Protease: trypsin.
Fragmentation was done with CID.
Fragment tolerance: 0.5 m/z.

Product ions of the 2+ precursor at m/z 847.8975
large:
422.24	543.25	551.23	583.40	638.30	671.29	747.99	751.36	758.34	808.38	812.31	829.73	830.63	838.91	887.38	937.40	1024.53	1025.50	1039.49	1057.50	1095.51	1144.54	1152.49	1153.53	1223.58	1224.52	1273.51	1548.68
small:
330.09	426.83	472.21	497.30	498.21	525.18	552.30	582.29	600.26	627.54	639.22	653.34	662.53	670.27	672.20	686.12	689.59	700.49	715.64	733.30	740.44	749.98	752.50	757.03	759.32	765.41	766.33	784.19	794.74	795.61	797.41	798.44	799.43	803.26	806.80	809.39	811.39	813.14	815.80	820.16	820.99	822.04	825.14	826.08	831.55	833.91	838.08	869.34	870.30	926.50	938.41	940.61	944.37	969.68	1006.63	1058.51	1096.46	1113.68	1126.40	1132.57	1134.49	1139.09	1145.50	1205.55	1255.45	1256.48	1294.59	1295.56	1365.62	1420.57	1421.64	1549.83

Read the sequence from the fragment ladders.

Given a precursor m/z of 847.8975 and a charge of 2+, the neutral mass equals 1693.780 Da.

The y series goes from the C-terminus, and its starting value is water plus a proton (19.018):
y 422.24: +403.22 = an open gap
y 551.23: +128.99 = E
y 638.30: +87.07 = S
y 751.36: +113.06 = L/I
y 808.38: +57.02 = G
y 937.40: +129.02 = E
y 1024.53: +87.13 = S
y 1095.51: +70.98 = A
y 1152.49: +56.98 = G
y 1223.58: +71.09 = A
y 1294.59: +71.01 = A
y 1365.62: +71.03 = A
From the last y ion up to MH+: 329.17 = an open gap

b series | from N-terminus | start H+ (1.007):
b 330.09: +329.08 = an open gap
b 472.21: +142.12 = tentatively A + A
b 543.25: +71.04 = A
b 600.26: +57.01 = G
b 671.29: +71.03 = A
b 758.34: +87.05 = S
b 887.38: +129.04 = E
b 944.37: +56.99 = G
b 1057.50: +113.13 = L/I
b 1144.54: +87.04 = S
b 1273.51: +128.97 = E
b 1420.57: +147.06 = F
b 1548.68: +128.11 = K/Q
Gap from the last b ion to MH+ - H2O: 128.10 = K/Q

So far the sequence reads <gap 329.08>AAAGASEGLSEF(K/Q)(K/Q), with masses in place of the unread parts. Each L may be isoleucine.

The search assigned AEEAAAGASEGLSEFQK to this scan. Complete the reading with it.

- AEE: calculated 329.122, observed 329.08
Peptide mass: 1693.780 Da (calculated).

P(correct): 0.99
Fragment ions:
y3 422.24
y4 551.23
y5 638.30
y6 751.36
y7 808.38
y8 937.40
y9 1024.53
y10 1095.51
y11 1152.49
y12 1223.58
y13 1294.59
y14 1365.62
y15(2+) 747.99
y16(2+) 812.31
b3 330.09
b5 472.21
b6 543.25
b7 600.26
b8 671.29
b9 758.34
b10 887.38
b11 944.37
b12 1057.50
b13 1144.54
b14 1273.51
b15 1420.57
b16 1548.68
y6-H2O 733.30
y11-H2O 1134.49
y12-H2O 1205.55
b6-H2O 525.18
b7-H2O 582.29
b8-H2O 653.34
b10-H2O 869.34
b11-H2O 926.50
b12-H2O 1039.49
b13-H2O 1126.40
b14-H2O 1255.45
precursor-H2O(2+) 838.91
y4 iso1 552.30
y5 iso1 639.22
b8 iso1 672.20
y6 iso1 752.50
y7 iso1 809.39
b10-H2O iso1 870.30
y8 iso1 938.41
y9 iso1 1025.50
b12 iso1 1058.51
y10 iso1 1096.46
b13 iso1 1145.50
y11 iso1 1153.53
y12 iso1 1224.52
b14-H2O iso1 1256.48
y13 iso1 1295.56
b15 iso1 1421.64
b16 iso1 1549.83